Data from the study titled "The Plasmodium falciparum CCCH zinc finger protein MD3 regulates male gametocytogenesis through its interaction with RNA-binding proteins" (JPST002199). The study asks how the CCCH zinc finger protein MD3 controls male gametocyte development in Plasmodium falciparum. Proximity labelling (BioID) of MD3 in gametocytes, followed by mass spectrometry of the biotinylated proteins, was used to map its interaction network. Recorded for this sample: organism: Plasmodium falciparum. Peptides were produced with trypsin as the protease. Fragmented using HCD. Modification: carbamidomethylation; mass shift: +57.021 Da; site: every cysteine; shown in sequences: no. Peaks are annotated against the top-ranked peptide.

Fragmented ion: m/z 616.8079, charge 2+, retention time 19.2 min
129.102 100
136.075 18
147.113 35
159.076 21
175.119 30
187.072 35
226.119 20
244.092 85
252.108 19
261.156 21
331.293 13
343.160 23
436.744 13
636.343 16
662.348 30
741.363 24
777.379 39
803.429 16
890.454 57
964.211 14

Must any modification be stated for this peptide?
No, nothing to report.

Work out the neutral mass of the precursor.
1231.601 Da, from (m/z − 1.00728) × 2.

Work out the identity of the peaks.
129.10 = y1-H2O, 147.11 = y1, 159.08 = a2, 187.07 = b2, 244.09 = b3, 261.16 = y2, 343.16 = b4, 662.35 = y6, 777.38 = y7, 890.45 = y8

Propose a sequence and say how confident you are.
DAGVIDSQSVNK (prob. 99%)